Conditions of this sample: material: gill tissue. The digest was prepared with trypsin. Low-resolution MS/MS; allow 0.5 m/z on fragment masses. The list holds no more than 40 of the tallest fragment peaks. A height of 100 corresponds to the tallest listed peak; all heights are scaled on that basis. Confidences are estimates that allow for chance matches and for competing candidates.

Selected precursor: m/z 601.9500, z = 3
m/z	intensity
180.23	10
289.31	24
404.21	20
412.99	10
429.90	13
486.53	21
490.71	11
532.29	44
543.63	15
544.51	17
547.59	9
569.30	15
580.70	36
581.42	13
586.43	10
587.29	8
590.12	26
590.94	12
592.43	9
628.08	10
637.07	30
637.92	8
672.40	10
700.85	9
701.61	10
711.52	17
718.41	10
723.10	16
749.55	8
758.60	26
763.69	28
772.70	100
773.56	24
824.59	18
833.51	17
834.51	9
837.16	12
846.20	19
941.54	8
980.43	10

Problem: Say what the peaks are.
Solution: y2 (289.31), y3 (404.21), y4 (532.29), y6 (718.41), y7 (833.51), y8 (980.43), y8^2+ (490.71), y9^2+ (547.59), y11^2+ (672.40), y12^2+ (723.10), y13^2+ (772.70), y14^2+ (846.20), b6 (711.52), b7 (824.59), b7^2+ (412.99), b8^2+ (486.53), b11^2+ (637.07), b12^2+ (700.85), b13^2+ (758.60), y5-NH3 (586.43), y14-H2O^2+ (837.16), b10-H2O^2+ (592.43), b11-H2O^2+ (628.08), b13-H2O^2+ (749.55), y7 iso1 (834.51)

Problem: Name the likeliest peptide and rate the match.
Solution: IM[Oxidation]VTHLLM[Oxidation]DDAQDNR - near certain